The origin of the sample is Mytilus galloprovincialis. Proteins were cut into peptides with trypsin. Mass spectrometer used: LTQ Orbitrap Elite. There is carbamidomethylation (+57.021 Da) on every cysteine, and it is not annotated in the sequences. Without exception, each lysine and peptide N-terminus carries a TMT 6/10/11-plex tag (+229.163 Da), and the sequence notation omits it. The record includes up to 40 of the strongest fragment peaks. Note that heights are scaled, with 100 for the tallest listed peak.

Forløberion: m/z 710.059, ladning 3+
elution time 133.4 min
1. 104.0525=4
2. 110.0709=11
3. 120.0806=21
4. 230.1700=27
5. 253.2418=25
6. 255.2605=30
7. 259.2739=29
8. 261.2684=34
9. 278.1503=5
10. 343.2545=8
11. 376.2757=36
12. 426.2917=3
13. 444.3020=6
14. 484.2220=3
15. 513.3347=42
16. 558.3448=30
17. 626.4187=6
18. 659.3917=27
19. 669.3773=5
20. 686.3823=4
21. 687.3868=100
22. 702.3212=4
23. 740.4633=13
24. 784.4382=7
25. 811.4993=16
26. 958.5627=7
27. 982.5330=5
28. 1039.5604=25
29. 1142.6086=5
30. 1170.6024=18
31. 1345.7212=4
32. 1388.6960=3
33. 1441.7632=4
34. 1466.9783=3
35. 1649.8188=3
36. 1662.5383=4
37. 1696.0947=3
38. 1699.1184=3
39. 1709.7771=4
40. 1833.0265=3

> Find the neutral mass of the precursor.
2127.155 Da, obtained as 3 × (m/z − 1.00728).

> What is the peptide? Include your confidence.
#1 ITNEPPTGMFANLHK (99%)

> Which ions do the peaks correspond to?
mz,ion
104.0525,imm M
110.0709,imm H
120.0806,imm F
230.1700,whole tag
343.2545,b1
376.2757,y1
426.2917,b2-H2O
444.3020,b2
484.2220,int PPTGM
513.3347,y2
558.3448,b3
626.4187,y3
659.3917,a4
669.3773,b4-H2O
687.3868,b4
740.4633,y4
784.4382,b5
811.4993,y5
958.5627,y6
982.5330,b7
1039.5604,b8
1142.6086,a9
1170.6024,b9
1388.6960,b11

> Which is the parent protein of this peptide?
Dynein heavy chain, axonemal (MGAL_10B063050, A0A8B6DPS1), residues 3990 to 4004; it is shared, with other genes numbering 2.